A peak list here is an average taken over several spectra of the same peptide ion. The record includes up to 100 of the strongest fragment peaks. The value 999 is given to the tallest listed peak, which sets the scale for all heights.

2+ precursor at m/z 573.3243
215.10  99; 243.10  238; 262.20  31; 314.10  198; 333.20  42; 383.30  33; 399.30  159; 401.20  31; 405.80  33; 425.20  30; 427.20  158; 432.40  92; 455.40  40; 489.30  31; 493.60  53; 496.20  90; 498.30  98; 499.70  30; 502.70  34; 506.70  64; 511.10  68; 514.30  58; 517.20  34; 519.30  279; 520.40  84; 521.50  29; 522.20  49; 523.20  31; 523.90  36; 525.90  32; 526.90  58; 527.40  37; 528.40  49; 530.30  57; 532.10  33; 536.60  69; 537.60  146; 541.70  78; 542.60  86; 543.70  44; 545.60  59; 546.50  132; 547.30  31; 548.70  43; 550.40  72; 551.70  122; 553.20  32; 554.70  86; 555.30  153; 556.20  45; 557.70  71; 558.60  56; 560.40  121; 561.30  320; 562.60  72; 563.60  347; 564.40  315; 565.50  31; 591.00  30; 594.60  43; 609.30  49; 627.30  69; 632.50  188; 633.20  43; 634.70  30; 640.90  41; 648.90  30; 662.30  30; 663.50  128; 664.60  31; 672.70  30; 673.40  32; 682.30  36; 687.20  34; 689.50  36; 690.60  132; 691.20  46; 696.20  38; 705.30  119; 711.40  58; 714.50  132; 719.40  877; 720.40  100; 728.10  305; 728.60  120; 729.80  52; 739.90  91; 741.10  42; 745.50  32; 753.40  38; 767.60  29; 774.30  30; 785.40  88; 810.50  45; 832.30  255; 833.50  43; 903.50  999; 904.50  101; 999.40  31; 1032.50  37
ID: LEAISISVADK [high]
Mods: none; Chemical formula: C50H88N12O18; Explained intensity: 39%; From protein: Pentatricopeptide repeat-containing protein 8, mitochondrial (ppr8, O94615); Protein positions: 432-442; Protein's organism: Schizosaccharomyces pombe
Interpreted peaks: y9 at 903.50 | y7 at 719.40 | y5 at 519.30 | b2 at 243.10 | b3 at 314.10 | a4 at 399.30 | b4 at 427.20 | b7 at 714.50 | y9+i at 904.50 | y7+i at 720.40 | a2 at 215.10 | b5-18 at 496.20 | y5+i at 520.40 | b6 at 627.30 | b5 at 514.30 | b6-18 at 609.30 | y3 at 333.20 | y10 at 1032.50 | y2 at 262.20

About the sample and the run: Source organism: Schizosaccharomyces pombe. Fragmentation by CID. Low-resolution MS/MS; allow 0.5 m/z on fragment masses.